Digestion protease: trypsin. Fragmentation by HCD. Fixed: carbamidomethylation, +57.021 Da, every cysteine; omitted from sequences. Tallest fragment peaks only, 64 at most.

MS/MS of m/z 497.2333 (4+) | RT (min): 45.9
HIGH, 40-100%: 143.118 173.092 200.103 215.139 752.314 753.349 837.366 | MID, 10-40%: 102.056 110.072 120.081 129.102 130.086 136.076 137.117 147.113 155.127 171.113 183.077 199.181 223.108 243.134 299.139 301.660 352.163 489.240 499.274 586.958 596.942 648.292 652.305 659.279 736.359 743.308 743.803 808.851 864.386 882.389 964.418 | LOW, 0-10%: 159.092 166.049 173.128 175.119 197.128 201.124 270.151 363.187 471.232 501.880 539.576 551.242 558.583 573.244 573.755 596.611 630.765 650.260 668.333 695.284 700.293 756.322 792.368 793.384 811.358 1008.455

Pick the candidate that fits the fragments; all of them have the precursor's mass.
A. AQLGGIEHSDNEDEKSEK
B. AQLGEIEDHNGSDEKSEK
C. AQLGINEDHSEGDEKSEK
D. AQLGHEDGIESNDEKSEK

It is C, AQLGINEDHSEGDEKSEK. b and y ions matched in the spectrum: 10 for A, 7 for B, 13 for C and 7 for D.

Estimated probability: 0.99
Annotation:
| m/z | ion |
|---|---|
| 102.056 | imm. E |
| 110.072 | imm. H |
| 129.102 | y1-H2O+ |
| 130.086 | y1-NH3+ |
| 147.113 | y1+ |
| 173.092 | y3-H2O++ |
| 183.077 | b2-NH3+ |
| 200.103 | b2+ |
| 301.660 | y5-H2O++ |
| 363.187 | y3+ |
| 501.880 | y13+++ |
| 539.576 | y14+++ |
| 558.583 | y15+++ |
| 630.765 | y11++ |
| 695.284 | y12++ |
| 743.308 | y13-H2O++ |
| 743.803 | y13-NH3++ |
| 752.314 | y13++ |
| 792.368 | y7+ |
| 808.851 | y14++ |
| 837.366 | y15++ |
| 1008.455 | y9+ |